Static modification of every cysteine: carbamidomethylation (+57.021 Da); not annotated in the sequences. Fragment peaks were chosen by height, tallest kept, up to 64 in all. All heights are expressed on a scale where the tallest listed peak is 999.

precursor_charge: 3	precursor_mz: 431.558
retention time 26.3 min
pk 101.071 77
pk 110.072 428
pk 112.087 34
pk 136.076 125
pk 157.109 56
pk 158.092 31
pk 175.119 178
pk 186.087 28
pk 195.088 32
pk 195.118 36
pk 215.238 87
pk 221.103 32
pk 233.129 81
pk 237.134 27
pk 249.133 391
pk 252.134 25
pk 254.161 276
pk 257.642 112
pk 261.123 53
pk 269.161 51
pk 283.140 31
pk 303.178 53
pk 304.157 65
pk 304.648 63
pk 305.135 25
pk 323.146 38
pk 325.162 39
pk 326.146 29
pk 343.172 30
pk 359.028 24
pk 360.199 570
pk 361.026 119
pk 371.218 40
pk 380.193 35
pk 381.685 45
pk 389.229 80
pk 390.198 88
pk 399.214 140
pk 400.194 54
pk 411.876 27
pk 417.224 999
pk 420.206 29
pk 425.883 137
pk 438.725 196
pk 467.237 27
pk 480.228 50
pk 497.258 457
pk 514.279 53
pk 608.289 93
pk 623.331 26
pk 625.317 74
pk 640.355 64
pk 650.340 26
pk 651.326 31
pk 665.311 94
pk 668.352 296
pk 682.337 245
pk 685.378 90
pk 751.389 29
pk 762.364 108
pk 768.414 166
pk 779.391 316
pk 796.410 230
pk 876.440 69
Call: RPYPPGQHGQR, 0.99
Elemental formula: C56H85N21O15 | Matched intensity: 90% | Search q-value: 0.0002
Fragment annotation: 101.071 imm. Q, 110.072 imm. H, 112.087 imm. R-NH3, 136.076 imm. Y, 157.109 y1-H2O, 158.092 y1-NH3, 175.119 y1, 186.087 int GQ, 195.088 int HG, 233.129 int PY-CO, 237.134 b2-NH3, 249.133 y4^2+, 252.134 int PPG, 254.161 b2, 257.642 b4^2+, 261.123 int PY, 283.140 int PGQ, 303.178 y2, 304.648 y5-NH3^2+, 323.146 int GQH, 343.172 y3-NH3, 360.199 y3, 380.193 int PPGQ, 381.685 y7-NH3^2+, 389.229 a3, 390.198 y7^2+, 399.214 b3-H2O, 400.194 b3-NH3, 417.224 b3, 425.883 precursor-NH3^3+, 438.725 y8^2+, 467.237 b8^2+, 480.228 y4-NH3, 497.258 y4, 514.279 b4, 608.289 y5-NH3, 625.317 y5, 640.355 a6, 650.340 b6-H2O, 651.326 b6-NH3, 665.311 y6-NH3, 668.352 b6, 682.337 y6, 762.364 y7-NH3, 768.414 a7, 779.391 y7, 796.410 b7, 876.440 y8

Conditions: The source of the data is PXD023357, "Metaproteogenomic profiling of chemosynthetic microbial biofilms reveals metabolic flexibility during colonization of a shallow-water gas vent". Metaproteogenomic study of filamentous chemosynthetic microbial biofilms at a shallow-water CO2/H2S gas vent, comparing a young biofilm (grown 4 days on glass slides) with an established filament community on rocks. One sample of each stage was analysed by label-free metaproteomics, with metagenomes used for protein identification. Sample details: organism: microbial mat metagenome (Epsilon- and Gammaproteobacteria); material: filamentous microbial biofilm; setting: shallow-water marine gas vent, about 3 m depth; extract: total protein, Laemmli buffer and urea, in-gel trypsin digest; method: label-free nanoLC-MS/MS, C18, Q Exactive HF, data-dependent acquisition. For digestion, trypsin was used.